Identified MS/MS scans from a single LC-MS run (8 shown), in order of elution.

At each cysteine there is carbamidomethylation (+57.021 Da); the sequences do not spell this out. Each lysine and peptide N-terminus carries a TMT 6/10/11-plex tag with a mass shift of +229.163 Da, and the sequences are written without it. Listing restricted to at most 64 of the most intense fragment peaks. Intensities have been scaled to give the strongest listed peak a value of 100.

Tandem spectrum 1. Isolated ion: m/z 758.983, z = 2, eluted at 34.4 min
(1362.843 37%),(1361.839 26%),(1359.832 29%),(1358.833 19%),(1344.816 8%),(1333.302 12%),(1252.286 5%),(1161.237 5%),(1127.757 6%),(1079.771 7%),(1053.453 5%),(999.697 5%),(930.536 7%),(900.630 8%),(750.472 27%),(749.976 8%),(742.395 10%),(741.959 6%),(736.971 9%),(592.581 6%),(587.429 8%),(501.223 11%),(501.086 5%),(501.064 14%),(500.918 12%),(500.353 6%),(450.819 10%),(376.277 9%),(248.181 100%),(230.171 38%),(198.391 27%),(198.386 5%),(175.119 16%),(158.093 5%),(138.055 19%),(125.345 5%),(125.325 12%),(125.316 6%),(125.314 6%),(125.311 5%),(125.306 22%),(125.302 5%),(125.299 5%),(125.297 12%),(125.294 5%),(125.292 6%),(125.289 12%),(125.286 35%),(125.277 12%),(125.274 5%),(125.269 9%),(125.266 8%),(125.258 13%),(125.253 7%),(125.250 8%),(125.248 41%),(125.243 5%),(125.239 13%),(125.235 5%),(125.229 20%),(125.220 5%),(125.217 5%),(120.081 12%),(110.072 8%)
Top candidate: KSLLVQTNR (fairly high)
Cleavages seen: 5 of 8
Organism: Gadus morhua
Residues whose order the peaks leave open: S2-L4, T7-N8
Annotated peaks: y1-NH3 at 158.093; y1 at 175.119; whole tag at 230.171; b4^2 at 450.819; b5^2 at 500.353; b1 at 587.429; parent-H2O^2 at 749.976; parent-NH3^2 at 750.472; b4 at 900.630; y8 at 930.536; b5 at 999.697; b6 at 1127.757

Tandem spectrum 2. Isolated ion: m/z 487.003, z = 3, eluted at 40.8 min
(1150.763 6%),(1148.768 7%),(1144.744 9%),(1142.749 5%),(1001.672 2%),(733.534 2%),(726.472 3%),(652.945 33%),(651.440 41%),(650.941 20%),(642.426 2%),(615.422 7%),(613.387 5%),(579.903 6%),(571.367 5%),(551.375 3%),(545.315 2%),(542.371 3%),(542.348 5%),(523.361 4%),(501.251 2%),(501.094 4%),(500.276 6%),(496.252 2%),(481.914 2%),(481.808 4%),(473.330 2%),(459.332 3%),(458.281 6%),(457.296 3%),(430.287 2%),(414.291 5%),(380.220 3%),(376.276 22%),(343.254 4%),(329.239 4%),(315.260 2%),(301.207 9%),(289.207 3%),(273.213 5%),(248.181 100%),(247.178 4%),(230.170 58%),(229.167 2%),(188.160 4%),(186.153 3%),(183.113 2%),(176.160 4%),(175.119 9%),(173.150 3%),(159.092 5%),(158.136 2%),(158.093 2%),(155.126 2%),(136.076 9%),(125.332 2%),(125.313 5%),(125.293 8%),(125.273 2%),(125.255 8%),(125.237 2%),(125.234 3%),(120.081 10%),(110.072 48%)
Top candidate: ALQALKK (fairly high)
Cleavages seen: 6 of 6
Organism: Gadus morhua
Residues whose order the peaks leave open: none
Annotated peaks: whole tag at 230.170; a1 at 273.213; b1 at 301.207; y1 at 376.276; b2 at 414.291; y4^2 at 459.332; y5^2 at 523.361; b3 at 542.348; b6^2 at 542.371; y6^2 at 579.903; b4 at 613.387; b5 at 726.472; y2 at 733.534

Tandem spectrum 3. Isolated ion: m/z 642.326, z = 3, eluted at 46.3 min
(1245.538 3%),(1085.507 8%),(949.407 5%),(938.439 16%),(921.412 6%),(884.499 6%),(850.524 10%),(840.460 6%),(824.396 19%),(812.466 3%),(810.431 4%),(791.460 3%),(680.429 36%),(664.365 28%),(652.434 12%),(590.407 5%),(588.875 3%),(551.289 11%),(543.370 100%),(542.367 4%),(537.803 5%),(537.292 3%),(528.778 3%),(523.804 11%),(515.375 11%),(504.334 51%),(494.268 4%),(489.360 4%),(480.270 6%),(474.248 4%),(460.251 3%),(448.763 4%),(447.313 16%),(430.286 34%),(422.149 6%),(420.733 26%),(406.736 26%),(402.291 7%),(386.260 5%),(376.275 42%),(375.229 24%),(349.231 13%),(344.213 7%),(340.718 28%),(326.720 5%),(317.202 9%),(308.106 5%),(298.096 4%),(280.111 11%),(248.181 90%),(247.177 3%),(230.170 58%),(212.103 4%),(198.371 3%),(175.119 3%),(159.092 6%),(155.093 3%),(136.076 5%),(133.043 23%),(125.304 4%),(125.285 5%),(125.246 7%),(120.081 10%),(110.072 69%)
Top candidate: SLLHCFNCCGAK (high)
Cleavages seen: 11 of 11
Organism: Gadus morhua
Residues whose order the peaks leave open: none
Annotated peaks: immonium H at 110.072; immonium F at 120.081; immonium C(cam) at 133.043; whole tag at 230.170; internal-CF-CO at 280.111; internal-HC at 298.096; internal-CF at 308.106; b1 at 317.202; b4^2 at 340.718; y1 at 376.275; a2 at 402.291; b5^2 at 420.733; internal-CFN at 422.149; b2 at 430.286; y2 at 447.313; b6^2 at 494.268; y3 at 504.334; a3 at 515.375; b3 at 543.370; b7^2 at 551.289; a4 at 652.434; y4 at 664.365; b4 at 680.429; a5 at 812.466; y5 at 824.396; b5 at 840.460; y6-NH3 at 921.412; y6 at 938.439; y7 at 1085.507; y8 at 1245.538

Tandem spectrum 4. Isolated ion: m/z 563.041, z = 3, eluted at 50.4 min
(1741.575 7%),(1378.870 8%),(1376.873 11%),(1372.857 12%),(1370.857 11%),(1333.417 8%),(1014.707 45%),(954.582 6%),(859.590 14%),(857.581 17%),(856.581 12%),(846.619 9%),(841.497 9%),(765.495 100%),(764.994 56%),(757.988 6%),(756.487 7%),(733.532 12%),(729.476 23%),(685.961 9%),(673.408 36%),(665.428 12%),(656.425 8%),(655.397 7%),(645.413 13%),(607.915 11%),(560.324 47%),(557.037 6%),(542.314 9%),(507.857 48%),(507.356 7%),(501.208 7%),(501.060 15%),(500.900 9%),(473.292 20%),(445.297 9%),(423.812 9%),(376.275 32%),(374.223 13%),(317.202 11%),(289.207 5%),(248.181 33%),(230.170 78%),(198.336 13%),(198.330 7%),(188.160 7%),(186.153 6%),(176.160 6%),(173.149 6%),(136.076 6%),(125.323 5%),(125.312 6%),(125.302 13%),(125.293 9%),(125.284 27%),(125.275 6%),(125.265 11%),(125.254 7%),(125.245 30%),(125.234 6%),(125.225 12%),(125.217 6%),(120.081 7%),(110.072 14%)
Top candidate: SGVSLPALKK (high)
Cleavages seen: 8 of 9
Residues whose order the peaks leave open: P6-A7
Annotated peaks: whole tag at 230.170; a1 at 289.207; b1 at 317.202; b2 at 374.223; y1 at 376.275; y3^2 at 423.812; a3 at 445.297; b3 at 473.292; y5^2 at 507.857; b4-H2O at 542.314; parent-H2O^3 at 557.037; b4 at 560.324; y7^2 at 607.915; a5 at 645.413; b5-H2O at 655.397; b9^2 at 656.425; b5 at 673.408; y9^2 at 685.961; y2 at 733.532; b7 at 841.497; y3 at 846.619; b8 at 954.582; y5 at 1014.707

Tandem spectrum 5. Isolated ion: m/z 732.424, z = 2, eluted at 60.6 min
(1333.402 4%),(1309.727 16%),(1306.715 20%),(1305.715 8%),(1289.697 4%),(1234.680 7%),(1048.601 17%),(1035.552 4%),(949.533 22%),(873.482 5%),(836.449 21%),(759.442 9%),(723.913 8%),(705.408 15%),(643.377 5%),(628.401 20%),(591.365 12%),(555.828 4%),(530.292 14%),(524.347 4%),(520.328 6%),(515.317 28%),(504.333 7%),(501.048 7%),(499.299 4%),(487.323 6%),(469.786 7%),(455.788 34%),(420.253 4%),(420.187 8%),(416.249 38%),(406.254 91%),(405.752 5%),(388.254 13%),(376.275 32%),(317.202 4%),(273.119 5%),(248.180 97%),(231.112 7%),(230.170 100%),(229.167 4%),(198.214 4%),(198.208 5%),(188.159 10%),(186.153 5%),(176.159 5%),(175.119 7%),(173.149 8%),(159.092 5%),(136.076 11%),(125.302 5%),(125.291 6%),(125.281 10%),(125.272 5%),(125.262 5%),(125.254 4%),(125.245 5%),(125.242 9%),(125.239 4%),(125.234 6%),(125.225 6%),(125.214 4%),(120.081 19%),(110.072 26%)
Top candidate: WVIMNSQK (high)
Cleavages seen: 7 of 7
Residues whose order the peaks leave open: none
Annotated peaks: immonium W at 159.092; whole tag at 230.170; y1 at 376.275; a1 at 388.254; b1 at 416.249; a2 at 487.323; y2 at 504.333; b2 at 515.317; y3 at 591.365; b3 at 628.401; y4 at 705.408; parent-NH3^2 at 723.913; b4 at 759.442; y5 at 836.449; b5 at 873.482; y6 at 949.533; y7 at 1048.601

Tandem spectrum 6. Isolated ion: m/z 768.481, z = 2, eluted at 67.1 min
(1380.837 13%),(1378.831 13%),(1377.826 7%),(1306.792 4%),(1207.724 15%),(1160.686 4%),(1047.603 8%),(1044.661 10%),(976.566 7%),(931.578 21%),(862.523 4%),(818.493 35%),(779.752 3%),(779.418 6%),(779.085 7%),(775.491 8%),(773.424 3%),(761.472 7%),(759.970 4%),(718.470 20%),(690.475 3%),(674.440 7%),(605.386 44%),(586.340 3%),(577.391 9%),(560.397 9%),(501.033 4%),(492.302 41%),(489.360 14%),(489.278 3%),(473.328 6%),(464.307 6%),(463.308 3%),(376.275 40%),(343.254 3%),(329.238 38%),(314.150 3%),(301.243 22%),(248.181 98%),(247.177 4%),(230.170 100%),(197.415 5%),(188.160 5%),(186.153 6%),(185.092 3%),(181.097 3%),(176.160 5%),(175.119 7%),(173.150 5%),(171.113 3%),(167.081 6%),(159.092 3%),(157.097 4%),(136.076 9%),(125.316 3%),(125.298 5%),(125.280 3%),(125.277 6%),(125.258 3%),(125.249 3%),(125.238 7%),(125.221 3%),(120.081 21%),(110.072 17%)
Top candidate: VYLIGSNALK (high)
Cleavages seen: 9 of 9
Organism: Gadus morhua
Residues whose order the peaks leave open: none
Annotated peaks: immonium Y at 136.076; internal-IG at 171.113; whole tag at 230.170; a1 at 301.243; b1 at 329.238; y1 at 376.275; a2 at 464.307; y2 at 489.360; b2 at 492.302; y3 at 560.397; a3 at 577.391; b3 at 605.386; y4 at 674.440; a4 at 690.475; b4 at 718.470; parent-NH3^2 at 759.970; y5 at 761.472; b5 at 775.491; y6 at 818.493; b6 at 862.523; y7 at 931.578; b7 at 976.566; y8 at 1044.661; b8 at 1047.603; b9 at 1160.686; y9 at 1207.724

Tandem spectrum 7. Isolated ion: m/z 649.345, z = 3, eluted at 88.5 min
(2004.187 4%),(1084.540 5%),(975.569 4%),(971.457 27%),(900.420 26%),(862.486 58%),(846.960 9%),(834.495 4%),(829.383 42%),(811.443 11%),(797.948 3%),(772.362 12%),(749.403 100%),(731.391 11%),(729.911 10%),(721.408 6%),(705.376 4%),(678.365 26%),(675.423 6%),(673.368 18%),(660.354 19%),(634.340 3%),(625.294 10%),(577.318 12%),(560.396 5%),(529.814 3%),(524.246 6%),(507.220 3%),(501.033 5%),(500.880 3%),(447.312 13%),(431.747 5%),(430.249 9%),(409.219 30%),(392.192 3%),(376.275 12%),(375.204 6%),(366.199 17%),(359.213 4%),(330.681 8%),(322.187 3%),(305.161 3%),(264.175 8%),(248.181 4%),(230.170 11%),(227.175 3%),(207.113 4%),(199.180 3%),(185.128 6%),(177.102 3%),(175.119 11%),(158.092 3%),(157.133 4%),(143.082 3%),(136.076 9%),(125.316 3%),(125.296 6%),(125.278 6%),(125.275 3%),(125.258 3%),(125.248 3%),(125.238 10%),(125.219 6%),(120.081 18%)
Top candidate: EAFTALLAAGFTDSFR (high)
Cleavages seen: 15 of 15
Organism: Gadus morhua
Residues whose order the peaks leave open: none
Annotated peaks: immonium F at 120.081; internal-AA at 143.082; internal-AL-CO at 157.133; y1-NH3 at 158.092; y1 at 175.119; internal-AL at 185.128; internal-LL-CO at 199.180; internal-LL at 227.175; whole tag at 230.170; y2-NH3 at 305.161; y2 at 322.187; b1 at 359.213; y3-NH3 at 392.192; y3 at 409.219; b2 at 430.249; y4-NH3 at 507.220; y4 at 524.246; b3 at 577.318; y5 at 625.294; b4-H2O at 660.354; b4 at 678.365; a5 at 721.408; b5-H2O at 731.391; b5 at 749.403; y6 at 772.362; y7 at 829.383; a6 at 834.495; b6 at 862.486; y8 at 900.420; y9 at 971.457; b7 at 975.569; y10 at 1084.540

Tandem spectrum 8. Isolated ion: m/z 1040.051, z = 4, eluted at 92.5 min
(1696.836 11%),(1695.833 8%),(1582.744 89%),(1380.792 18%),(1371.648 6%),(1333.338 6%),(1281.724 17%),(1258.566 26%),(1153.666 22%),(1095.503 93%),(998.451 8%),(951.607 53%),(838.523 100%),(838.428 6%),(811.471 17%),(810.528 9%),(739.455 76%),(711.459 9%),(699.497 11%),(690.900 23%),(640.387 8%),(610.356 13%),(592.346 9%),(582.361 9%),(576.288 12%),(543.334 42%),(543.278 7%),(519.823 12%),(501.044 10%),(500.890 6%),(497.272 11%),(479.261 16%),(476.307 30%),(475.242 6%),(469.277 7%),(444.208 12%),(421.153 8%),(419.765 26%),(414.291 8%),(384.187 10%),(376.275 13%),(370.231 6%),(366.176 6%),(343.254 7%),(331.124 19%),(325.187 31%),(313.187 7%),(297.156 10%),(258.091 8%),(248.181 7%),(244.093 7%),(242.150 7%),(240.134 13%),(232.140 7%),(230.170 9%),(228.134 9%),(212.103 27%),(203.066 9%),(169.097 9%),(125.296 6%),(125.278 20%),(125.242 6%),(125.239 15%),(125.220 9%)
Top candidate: LAEPVVLSDQVQLACLPAAGSLLPNLYPCYVTGWGR (high)
Cleavages seen: 20 of 35
Organism: Gadus morhua
Residues whose order the peaks leave open: S8-D9, Q12-L22, P24-N25, Y30-V31, G33-W34, G35-R36
Annotated peaks: internal-PA at 169.097; internal-SD at 203.066; internal-PN at 212.103; internal-QV at 228.134; whole tag at 230.170; y2 at 232.140; internal-PAA at 240.134; internal-QL at 242.150; internal-DQ at 244.093; internal-PC at 258.091; internal-PAAG at 297.156; internal-QLA at 313.187; internal-LPN at 325.187; internal-SDQ at 331.124; b1 at 343.254; internal-PAAGS at 384.187; b2 at 414.291; internal-YPC at 421.153; internal-LSDQ at 444.208; internal-QVQL at 469.277; y4 at 475.242; internal-PAAGSL at 497.272; b3 at 543.334; y5 at 576.288; b4 at 640.387; a5 at 711.459; b5 at 739.455; a6 at 810.528; y7 at 838.428; b6 at 838.523; b7 at 951.607; y8 at 998.451; y9 at 1095.503; b9 at 1153.666; y10 at 1258.566; b10 at 1281.724; y11 at 1371.648; b11 at 1380.792; y13 at 1582.744; y14 at 1695.833; y14 13C at 1696.836

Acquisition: The material is from Gadus morhua. Liver lysed in urea, trypsin digested, TMT 10-plex labelled, high-pH reversed-phase fractionated into 8 fractions, 2-hour nano-LC gradient, Q Exactive HF. enzyme=trypsin. Precursors were fragmented using HCD.